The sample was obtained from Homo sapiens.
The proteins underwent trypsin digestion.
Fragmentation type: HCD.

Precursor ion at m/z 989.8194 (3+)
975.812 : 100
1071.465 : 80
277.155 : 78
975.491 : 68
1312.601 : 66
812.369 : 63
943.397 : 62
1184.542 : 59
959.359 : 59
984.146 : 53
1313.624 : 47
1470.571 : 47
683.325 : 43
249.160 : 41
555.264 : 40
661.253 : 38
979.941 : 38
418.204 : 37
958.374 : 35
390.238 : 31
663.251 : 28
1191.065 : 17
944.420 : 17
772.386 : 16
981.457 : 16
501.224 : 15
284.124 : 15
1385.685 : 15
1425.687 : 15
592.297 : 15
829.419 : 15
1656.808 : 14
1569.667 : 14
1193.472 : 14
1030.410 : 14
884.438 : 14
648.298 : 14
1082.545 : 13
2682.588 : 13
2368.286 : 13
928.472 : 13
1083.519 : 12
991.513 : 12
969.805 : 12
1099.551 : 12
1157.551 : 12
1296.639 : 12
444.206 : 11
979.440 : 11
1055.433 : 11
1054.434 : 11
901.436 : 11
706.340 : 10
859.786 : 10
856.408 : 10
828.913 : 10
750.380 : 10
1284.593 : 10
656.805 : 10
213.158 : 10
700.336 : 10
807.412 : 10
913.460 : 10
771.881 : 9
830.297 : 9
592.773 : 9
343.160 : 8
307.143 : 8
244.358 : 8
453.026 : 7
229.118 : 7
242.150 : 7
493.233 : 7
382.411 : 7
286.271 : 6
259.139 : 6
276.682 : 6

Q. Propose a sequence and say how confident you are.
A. (+43.01)-KEVTSHFQVTLNDIQLQMEQHNER, near certain

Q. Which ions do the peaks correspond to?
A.
418.20: y3+
555.26: y4+
683.33: y5+
812.37: y6+
943.40: y7+
1071.47: y8+
1184.54: y9+
592.77: y9++
1312.60: y10+
656.81: y10++
1425.69: y11+
884.44: y14++
1284.59: y21++
1099.55: b9+
771.88: b13++
1054.43: y8-NH3+
648.30: y10-NH3++
975.49: y16-H2O++
284.12: b2-NH3+
1082.55: b9-NH3+
592.30: b10-NH3++
1296.64: b11-NH3+
984.15: precursor-NH3+++
229.12: EV internal
242.15: IQ internal
343.16: LND internal
444.21: TLND internal
772.39: b13++ isotope
1055.43: y8-NH3+ isotope

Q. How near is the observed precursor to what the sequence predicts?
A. The error is +2.0 ppm, given a calculated m/z of 989.8174.

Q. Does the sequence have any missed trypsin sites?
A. Cleavage was missed after K1, for a total of 1.

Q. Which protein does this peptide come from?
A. Alpha-taxilin (TXLNA, P40222), residues 271 to 294.